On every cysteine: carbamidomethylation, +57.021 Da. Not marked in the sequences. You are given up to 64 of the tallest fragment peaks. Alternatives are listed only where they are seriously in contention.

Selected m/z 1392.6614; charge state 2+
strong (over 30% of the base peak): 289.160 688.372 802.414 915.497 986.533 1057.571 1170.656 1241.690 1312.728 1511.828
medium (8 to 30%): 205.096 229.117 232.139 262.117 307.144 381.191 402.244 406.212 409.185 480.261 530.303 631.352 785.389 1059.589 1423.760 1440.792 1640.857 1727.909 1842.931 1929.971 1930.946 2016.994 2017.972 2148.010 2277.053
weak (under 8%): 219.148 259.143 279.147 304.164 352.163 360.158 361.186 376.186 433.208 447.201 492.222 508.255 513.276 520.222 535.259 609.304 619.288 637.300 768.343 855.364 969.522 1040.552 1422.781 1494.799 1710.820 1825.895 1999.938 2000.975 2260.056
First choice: GFGFVEMSSDSEAQAAIAALNGTQLGGR (confidence 0.99)
Calculated mass: 2783.3185 Da | Error: -3.7 ppm | Intensity explained: 87% | Species: Nitrospira moscoviensis | Residues the ladder does not order: G1-F2, G27-R28
Fragment ions:
- b2, 205.096
- internal VE, 229.117
- y2, 232.139
- b3, 262.117
- y3, 289.160
- internal GFV, 304.164
- internal FGF, 352.163
- internal VEM, 360.158
- internal FVE, 376.186
- a4, 381.191
- y4, 402.244
- b4, 409.185
- internal GFVE, 433.208
- a5, 480.261
- b5, 508.255
- y5-NH3, 513.276
- y5, 530.303
- a6, 609.304
- b6-H2O, 619.288
- y6, 631.352
- b6, 637.300
- y7, 688.372
- b7, 768.343
- y8-NH3, 785.389
- y8, 802.414
- b8, 855.364
- y9, 915.497
- y10, 986.533
- y11-NH3, 1040.552
- y11, 1057.571
- y12, 1170.656
- y13, 1241.690
- y14, 1312.728
- y15-H2O, 1422.781
- y15-NH3, 1423.760
- y15, 1440.792
- y16-NH3, 1494.799
- y16, 1511.828
- y17, 1640.857
- y18, 1727.909
- y19-NH3, 1825.895
- y19, 1842.931
- y20, 1929.971
- y21, 2016.994
- y22, 2148.010
- y23-NH3, 2260.056
- y23, 2277.053

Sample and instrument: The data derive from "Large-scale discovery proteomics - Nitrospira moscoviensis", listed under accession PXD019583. Sample from Nitrospira moscoviensis. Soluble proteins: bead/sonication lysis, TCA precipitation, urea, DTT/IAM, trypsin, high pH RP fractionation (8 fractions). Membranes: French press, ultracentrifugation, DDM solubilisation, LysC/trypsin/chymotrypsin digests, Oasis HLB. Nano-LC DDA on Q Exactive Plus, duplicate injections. Sample details: run type: fraction series; strain: M-1; genome: NZ_CP011801.1; material: cells; medium: NOB mineral salts medium with nitrite; setting: membrane bioreactor, steady state; extract: soluble protein fraction, high pH reversed-phase fractionated; fraction: high pH fraction 7. Digestion of the proteins employed trypsin.